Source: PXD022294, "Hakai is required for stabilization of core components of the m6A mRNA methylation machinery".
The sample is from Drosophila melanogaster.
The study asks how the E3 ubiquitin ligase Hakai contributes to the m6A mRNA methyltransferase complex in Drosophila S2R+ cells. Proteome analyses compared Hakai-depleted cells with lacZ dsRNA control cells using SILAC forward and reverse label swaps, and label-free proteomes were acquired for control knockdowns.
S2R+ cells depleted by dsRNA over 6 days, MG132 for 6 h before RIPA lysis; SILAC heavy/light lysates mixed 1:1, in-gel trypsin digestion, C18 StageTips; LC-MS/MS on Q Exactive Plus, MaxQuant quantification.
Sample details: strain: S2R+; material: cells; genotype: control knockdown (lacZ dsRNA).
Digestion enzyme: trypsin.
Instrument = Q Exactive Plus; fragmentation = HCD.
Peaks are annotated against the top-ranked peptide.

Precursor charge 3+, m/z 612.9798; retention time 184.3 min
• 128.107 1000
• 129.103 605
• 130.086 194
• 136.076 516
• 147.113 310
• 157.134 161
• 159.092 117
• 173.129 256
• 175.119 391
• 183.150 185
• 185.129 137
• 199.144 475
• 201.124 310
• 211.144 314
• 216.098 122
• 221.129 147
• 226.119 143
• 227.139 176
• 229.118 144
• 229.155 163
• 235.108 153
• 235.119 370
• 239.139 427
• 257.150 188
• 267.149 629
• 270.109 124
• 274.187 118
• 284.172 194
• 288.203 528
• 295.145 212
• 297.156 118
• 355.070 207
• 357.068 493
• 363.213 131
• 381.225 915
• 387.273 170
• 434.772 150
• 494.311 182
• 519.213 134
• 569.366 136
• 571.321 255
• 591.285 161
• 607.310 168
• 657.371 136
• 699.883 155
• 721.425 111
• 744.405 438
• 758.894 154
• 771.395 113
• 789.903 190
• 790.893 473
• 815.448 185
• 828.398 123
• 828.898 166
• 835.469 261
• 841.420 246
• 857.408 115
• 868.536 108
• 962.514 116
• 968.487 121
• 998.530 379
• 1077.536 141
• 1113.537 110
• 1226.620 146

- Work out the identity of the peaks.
    128.107 a1
  129.103 y1-18
  130.086 y1-17
  136.076 immonium Y
  147.113 y1
  183.150 internal-LP-28
  201.124 internal-DL-28
  211.144 internal-LP
  229.118 internal-DL
  229.155 a2
  235.119 internal-PH
  239.139 b2-18
  257.150 b2
  284.172 y2
  363.213 y3-18
  381.225 y3
  494.311 y4
  519.213 b4
  657.371 y5
  744.405 y6
  758.894 y13-64^2+
  790.893 y13^2+
  815.448 y7
  841.420 y14^2+
  857.408 b7-18
  962.514 y8
  1077.536 y9

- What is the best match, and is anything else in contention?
  (+42.01)-LTM(+15.99)DLKDFASYLPHK (highly likely, 90%)

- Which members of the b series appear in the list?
  b2 and b4.